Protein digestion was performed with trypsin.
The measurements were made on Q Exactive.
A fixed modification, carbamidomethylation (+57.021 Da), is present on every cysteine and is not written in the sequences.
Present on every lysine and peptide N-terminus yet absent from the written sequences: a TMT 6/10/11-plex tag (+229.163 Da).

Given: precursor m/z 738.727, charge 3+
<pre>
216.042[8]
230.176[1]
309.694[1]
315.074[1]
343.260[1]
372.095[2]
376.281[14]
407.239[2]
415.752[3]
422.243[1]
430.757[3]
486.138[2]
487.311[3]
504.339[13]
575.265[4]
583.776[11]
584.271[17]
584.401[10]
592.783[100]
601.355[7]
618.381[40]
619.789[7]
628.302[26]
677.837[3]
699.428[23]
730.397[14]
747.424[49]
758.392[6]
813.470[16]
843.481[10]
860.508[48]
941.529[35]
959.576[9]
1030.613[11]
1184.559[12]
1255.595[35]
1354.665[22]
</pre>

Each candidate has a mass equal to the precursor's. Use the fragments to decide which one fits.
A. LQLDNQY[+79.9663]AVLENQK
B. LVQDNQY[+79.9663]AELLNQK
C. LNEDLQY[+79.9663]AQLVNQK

Option A. Matching the b and y ions to the spectrum gives 16 for A, 5 for B and 5 for C.

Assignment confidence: near certain
What each peak is:
y4: 747.424
y5: 860.508
y3: 618.381
b8: 1255.595
b6: 941.529
b4: 699.428
b9: 1354.665
b5: 813.470
y1: 376.281
y4-NH3: 730.397
y2: 504.339
b7: 1184.559
y7: 1030.613
b3: 584.401
y5-NH3: 843.481
y6: 959.576
immonium Y(ph): 216.042
y3-NH3: 601.355
y2-NH3: 487.311
y5(2+): 430.757
internal NQY[+79.9663]: 486.138
internal QY[+79.9663]: 372.095
y5-NH3(2+): 422.243
y3(2+): 309.694
internal Y[+79.9663]A: 315.074